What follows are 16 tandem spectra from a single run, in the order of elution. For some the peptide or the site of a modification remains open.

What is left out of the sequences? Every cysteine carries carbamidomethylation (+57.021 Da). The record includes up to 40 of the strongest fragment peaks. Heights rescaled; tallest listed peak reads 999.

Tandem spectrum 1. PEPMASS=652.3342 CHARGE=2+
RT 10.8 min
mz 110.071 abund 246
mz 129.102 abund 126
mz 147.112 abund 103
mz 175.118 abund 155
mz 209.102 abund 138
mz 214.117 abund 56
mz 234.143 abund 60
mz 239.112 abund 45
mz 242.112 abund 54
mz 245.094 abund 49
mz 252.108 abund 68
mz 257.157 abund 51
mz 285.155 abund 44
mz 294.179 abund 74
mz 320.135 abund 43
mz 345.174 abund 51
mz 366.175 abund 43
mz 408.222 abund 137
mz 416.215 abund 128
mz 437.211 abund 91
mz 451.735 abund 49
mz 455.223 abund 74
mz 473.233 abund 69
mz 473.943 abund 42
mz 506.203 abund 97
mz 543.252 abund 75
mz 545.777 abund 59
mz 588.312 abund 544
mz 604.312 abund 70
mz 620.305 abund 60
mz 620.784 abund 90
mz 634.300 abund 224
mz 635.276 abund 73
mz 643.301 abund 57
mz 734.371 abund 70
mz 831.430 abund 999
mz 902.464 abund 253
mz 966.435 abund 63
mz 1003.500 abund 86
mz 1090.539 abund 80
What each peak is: y1 (175.118), y7 (734.371), y8 (831.430), y8++ (416.215), y9 (902.464), y9++ (451.735), y10 (1003.500), y11 (1090.539), y11++ (545.777), b3 (214.117), b6 (473.233), b6-H2O (455.223), internal GVST (345.174)
Likeliest peptide: GGVSTAPGETGSKR
Posterior probability: 0.90
Calculated monoisotopic mass: 1302.6528 Da
Error: +0.8 ppm
Protein's organism: Marchantia polymorpha

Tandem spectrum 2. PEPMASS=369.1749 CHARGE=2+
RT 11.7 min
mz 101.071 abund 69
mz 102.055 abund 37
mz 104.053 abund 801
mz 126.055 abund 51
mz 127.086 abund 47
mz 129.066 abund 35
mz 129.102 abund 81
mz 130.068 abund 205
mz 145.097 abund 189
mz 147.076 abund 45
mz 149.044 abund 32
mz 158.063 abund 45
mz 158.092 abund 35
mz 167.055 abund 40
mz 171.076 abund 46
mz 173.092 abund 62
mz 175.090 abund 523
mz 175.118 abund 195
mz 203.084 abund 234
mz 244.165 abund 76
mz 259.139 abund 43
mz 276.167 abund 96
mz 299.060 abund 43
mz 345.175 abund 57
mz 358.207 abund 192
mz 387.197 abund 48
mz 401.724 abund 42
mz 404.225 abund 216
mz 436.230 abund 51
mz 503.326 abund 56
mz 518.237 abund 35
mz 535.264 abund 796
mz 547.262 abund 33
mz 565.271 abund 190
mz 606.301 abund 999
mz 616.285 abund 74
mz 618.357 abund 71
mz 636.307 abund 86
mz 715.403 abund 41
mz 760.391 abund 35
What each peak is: y1 (175.118), y5 (535.264), y6 (606.301), b2 (203.084), y1-NH3 (158.092), y5-NH3 (518.237), a2 (175.090), imm M (104.053)
Likeliest peptide: MAM[Oxidation]AAAR
Posterior probability: 0.30

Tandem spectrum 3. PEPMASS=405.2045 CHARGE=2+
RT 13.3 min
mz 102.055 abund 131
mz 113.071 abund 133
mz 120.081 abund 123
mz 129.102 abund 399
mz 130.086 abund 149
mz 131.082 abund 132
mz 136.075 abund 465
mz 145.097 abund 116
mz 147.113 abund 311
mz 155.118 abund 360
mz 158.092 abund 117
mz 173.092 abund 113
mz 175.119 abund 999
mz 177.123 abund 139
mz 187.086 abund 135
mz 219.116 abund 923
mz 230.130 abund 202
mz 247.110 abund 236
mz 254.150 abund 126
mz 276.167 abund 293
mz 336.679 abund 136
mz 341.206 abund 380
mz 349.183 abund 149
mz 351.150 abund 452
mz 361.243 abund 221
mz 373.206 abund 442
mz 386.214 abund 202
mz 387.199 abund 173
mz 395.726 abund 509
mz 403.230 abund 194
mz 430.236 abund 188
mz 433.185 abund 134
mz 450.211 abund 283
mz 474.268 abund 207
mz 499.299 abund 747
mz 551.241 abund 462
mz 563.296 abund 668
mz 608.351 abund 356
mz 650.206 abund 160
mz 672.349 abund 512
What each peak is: no ion series assigned
Likeliest peptide: unidentified

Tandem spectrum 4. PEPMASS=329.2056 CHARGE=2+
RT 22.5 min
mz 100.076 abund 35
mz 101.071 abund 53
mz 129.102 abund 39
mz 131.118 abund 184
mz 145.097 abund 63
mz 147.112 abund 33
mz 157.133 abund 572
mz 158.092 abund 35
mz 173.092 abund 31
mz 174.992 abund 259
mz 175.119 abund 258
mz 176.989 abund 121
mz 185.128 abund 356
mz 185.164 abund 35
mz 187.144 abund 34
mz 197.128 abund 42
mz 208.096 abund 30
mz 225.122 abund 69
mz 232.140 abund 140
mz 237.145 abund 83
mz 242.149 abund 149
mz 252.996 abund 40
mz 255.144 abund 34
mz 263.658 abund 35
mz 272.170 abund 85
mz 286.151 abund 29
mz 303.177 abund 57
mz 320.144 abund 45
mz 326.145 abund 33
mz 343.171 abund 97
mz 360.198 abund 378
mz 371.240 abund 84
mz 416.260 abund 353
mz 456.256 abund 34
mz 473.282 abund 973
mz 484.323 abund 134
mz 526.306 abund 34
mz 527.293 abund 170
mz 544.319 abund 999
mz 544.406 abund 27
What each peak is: y1 (175.119), y2 (232.140), y3 (303.177), y4 (416.260), y5 (473.282), y5++ (237.145), y6 (544.319), b2 (185.128), b3 (242.149), y1-NH3 (158.092), y3-NH3 (286.151), y5-NH3 (456.256), y6-NH3 (527.293), a2 (157.133)
Likeliest peptide: LAGIAGR
Posterior probability: 0.98
Calculated monoisotopic mass: 656.3970 Da
Error: -0.5 ppm

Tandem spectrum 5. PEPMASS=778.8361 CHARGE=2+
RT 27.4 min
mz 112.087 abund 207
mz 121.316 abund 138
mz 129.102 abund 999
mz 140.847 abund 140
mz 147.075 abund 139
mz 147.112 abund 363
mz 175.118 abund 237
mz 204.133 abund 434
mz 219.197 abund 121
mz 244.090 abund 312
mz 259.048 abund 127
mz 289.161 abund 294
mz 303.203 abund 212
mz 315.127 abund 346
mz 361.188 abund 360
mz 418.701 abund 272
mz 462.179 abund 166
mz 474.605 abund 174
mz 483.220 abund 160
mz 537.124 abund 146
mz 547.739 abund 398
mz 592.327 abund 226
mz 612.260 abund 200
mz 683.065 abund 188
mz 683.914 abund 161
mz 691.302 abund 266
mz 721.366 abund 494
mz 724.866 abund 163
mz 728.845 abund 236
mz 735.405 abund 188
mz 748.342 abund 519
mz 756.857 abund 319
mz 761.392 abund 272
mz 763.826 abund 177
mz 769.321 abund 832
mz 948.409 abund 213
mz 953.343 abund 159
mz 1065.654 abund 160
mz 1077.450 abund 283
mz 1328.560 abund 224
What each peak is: no ion series assigned
Likeliest peptide: no reliable match

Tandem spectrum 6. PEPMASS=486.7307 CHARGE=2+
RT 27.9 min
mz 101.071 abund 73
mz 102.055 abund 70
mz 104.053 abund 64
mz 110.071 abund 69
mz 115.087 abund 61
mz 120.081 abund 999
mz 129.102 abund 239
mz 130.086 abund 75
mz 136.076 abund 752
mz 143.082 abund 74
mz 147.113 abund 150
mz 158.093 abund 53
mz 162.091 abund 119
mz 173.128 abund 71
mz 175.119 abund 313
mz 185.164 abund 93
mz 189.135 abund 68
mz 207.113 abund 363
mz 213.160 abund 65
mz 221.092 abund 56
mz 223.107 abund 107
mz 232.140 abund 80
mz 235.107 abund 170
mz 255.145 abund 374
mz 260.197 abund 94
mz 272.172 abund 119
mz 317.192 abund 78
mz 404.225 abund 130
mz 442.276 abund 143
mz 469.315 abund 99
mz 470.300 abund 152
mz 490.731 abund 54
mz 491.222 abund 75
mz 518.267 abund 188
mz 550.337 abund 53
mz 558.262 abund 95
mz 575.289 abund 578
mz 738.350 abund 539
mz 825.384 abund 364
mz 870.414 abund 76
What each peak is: no ion series assigned
Likeliest peptide: unassigned

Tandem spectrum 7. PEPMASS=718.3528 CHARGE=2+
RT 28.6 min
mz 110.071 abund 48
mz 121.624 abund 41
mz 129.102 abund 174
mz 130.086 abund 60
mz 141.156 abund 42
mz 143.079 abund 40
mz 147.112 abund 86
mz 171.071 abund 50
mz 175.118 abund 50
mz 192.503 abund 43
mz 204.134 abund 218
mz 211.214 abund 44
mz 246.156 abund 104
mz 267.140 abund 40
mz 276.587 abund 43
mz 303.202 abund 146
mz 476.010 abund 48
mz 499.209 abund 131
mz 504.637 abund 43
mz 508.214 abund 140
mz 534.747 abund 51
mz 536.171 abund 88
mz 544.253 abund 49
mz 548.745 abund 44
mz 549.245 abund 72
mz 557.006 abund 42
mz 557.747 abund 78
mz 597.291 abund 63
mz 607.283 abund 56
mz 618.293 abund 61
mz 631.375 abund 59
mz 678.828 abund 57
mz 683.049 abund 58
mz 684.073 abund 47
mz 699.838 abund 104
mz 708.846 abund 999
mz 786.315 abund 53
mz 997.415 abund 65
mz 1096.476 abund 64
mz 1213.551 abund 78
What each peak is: no ion series assigned
Likeliest peptide: unassigned

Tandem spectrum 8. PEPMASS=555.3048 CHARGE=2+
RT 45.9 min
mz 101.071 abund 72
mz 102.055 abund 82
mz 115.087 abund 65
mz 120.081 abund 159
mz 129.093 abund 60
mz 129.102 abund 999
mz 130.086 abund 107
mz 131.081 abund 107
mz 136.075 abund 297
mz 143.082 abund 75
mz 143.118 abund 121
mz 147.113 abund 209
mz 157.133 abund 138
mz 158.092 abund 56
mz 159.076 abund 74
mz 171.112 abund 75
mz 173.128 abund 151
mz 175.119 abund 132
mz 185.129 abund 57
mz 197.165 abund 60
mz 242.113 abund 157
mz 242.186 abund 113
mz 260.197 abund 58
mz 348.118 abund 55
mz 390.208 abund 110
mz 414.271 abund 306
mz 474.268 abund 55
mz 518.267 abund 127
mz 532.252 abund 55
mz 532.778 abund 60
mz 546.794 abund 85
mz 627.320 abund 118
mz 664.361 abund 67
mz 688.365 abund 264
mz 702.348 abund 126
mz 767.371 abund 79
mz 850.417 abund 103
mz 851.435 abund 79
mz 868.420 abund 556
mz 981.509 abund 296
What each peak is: y1 (175.119), y3 (390.208), y6 (767.371), y7 (868.420), y8 (981.509), b2 (242.186), y1-NH3 (158.092), y7-H2O (850.417), parent-NH3++ (546.794), imm Q (101.071), imm E (102.055), imm F (120.081)
Likeliest peptide: KLTFETQSR
Posterior probability: 0.75

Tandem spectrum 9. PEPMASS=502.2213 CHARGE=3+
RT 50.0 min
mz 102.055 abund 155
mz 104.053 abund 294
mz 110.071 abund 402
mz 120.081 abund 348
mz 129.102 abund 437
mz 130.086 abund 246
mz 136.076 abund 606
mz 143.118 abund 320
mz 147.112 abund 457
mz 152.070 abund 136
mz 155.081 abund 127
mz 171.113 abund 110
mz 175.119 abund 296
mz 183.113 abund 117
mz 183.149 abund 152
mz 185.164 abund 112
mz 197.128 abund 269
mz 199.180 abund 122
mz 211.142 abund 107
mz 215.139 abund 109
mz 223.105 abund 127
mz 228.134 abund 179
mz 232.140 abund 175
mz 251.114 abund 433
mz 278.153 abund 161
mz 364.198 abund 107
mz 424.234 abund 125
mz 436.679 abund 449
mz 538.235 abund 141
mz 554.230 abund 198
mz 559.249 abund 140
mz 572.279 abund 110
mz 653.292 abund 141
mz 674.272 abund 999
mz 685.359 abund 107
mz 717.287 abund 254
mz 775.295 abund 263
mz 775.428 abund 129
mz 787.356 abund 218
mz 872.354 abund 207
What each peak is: no ion series assigned
Likeliest peptide: no confident match

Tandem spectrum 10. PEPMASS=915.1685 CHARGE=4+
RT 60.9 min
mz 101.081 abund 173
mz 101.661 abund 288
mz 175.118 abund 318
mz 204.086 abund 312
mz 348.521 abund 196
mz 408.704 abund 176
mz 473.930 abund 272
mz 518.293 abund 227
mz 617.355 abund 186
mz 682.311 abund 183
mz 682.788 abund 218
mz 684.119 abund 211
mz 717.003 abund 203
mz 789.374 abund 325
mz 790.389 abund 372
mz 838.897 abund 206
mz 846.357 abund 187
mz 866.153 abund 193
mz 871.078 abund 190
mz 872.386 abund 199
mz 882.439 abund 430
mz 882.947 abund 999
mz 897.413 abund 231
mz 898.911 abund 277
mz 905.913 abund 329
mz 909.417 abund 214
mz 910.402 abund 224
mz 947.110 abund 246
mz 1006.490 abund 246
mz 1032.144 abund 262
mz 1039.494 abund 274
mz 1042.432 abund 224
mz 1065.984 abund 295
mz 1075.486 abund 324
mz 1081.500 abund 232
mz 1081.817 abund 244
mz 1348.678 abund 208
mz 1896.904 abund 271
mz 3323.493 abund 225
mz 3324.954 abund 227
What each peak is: no ion series assigned
Likeliest peptide: none found

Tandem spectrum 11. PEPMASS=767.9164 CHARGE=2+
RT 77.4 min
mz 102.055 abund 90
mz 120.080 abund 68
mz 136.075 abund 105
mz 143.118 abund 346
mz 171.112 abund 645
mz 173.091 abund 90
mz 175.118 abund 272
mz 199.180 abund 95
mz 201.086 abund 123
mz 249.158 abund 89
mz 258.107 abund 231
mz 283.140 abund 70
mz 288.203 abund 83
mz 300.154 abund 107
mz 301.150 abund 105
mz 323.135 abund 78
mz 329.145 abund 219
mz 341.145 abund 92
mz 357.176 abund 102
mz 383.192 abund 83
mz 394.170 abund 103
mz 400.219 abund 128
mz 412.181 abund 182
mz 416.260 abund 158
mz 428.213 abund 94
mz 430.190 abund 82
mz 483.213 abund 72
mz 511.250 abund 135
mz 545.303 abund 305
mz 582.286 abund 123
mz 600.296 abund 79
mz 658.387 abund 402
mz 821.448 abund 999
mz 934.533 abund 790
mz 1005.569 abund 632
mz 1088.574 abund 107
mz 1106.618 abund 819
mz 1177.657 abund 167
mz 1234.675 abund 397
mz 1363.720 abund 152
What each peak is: y1 (175.118), y2 (288.203), y3 (416.260), y4 (545.303), y5 (658.387), y6 (821.448), y7 (934.533), y8 (1005.569), y9 (1106.618), y10 (1177.657), y11 (1234.675), y12 (1363.720), b2 (171.112), b3 (300.154), b4 (357.176), b5 (428.213), b7 (600.296), b6-H2O (511.250), b7-H2O (582.286), a2 (143.118), a5 (400.219), internal AT (173.091), internal AE (201.086), internal EQ (258.107), internal GATA (301.150), internal AEGA (329.145), imm E (102.055), imm Y (136.075)
Likeliest peptide: VAEGATALYIEQIR via the M+1 peak
Posterior probability: 0.90
Calculated monoisotopic mass: 1532.8199 Da

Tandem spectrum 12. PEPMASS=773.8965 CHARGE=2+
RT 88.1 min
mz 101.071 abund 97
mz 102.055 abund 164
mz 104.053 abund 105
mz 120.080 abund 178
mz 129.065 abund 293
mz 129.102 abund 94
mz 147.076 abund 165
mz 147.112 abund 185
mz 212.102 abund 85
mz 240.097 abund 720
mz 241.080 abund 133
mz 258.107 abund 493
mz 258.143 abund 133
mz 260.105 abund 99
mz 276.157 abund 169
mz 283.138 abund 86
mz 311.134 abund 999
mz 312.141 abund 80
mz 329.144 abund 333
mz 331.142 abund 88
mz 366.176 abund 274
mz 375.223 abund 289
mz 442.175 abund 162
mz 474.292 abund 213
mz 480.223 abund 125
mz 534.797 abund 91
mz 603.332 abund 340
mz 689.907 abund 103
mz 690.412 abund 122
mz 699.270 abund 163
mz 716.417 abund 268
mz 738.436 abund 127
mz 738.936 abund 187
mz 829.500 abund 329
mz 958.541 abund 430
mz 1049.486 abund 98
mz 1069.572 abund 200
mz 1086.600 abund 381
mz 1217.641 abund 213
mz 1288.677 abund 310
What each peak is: no ion series assigned
Likeliest peptide: no reliable match

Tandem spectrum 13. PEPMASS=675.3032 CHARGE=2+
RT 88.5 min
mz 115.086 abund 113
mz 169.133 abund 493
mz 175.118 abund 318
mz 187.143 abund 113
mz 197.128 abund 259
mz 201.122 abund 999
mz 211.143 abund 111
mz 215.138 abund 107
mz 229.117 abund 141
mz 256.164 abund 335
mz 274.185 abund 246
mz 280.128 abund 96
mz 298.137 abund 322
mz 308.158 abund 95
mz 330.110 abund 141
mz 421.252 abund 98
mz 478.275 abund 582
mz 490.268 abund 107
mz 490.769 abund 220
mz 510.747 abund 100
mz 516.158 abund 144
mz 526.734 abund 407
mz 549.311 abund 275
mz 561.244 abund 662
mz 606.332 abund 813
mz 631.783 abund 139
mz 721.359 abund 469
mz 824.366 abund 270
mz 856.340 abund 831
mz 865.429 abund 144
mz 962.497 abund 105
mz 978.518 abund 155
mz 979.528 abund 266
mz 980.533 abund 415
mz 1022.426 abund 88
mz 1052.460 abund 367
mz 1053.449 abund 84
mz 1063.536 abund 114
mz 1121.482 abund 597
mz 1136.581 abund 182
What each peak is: no ion series assigned
Likeliest peptide: unidentified

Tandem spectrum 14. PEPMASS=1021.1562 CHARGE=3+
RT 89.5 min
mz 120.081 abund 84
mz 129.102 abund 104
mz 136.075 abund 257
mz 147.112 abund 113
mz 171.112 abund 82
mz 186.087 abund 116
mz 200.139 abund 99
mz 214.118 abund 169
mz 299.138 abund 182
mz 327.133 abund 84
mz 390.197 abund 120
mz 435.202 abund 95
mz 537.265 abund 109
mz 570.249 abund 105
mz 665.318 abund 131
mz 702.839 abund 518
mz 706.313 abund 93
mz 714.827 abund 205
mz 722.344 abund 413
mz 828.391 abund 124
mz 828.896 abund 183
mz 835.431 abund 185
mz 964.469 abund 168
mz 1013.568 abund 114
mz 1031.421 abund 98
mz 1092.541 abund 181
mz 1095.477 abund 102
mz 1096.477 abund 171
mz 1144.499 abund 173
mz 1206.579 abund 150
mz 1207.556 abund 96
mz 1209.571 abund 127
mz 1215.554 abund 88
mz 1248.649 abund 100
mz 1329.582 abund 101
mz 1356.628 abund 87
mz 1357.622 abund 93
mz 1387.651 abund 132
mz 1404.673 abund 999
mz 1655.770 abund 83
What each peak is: no ion series assigned
Likeliest peptide: unknown

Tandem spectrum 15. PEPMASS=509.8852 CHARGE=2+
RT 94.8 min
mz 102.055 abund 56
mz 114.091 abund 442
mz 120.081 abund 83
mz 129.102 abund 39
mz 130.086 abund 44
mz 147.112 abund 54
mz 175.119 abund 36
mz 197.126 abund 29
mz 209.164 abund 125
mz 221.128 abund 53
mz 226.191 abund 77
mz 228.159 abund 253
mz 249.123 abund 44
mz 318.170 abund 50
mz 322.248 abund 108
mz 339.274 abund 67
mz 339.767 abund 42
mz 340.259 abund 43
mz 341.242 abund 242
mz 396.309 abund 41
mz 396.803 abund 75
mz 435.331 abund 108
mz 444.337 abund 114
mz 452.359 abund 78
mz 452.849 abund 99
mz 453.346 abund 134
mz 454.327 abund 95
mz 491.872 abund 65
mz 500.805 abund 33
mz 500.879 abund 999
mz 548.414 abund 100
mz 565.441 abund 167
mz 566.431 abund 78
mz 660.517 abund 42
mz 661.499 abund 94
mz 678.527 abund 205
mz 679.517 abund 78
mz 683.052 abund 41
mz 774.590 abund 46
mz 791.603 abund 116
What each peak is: no ion series assigned
Likeliest peptide: not identified

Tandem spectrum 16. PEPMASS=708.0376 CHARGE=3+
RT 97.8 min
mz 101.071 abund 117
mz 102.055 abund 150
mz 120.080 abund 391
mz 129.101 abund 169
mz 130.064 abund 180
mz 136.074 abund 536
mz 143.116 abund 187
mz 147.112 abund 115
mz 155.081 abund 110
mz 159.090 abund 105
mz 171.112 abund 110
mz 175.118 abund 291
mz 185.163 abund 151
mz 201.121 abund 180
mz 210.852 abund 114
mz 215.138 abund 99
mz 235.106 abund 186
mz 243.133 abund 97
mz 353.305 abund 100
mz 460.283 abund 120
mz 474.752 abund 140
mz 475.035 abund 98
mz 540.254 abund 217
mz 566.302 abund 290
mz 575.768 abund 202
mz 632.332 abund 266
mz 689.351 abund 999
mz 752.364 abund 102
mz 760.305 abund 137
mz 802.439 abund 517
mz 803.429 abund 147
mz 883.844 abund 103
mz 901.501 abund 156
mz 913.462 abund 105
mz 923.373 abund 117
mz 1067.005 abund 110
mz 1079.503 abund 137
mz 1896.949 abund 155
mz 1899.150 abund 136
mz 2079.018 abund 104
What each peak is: y1 (175.118), y4 (460.283), y6 (632.332), y7 (689.351), y8 (802.439), y9 (901.501), b2 (235.106), b10 (1079.503), internal AV-CO (143.116), internal AV (171.112), internal TL (215.138), imm Y (136.074)
Likeliest peptide: YAVADM[Oxidation]LLDAAAVLGGDATLR
Posterior probability: 0.90
Calculated monoisotopic mass: 2121.0776 Da
Error: +6.3 ppm
Protein's organism: Marchantia polymorpha

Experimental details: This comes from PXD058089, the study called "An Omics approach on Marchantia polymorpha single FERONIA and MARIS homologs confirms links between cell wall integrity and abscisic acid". The sample comes from Marchantia polymorpha. Conditions of this sample: run type: fraction series; material: thallus with rhizoids; pooled conditions: Tak-1, Tak-2, Mpfer-1, Mpmri-1; extract: strong cation exchange fractionation; fraction: SCX fraction 7. Proteins were cut into peptides with trypsin. Tandem mass spectra were obtained on Q Exactive Plus by means of HCD fragmentation.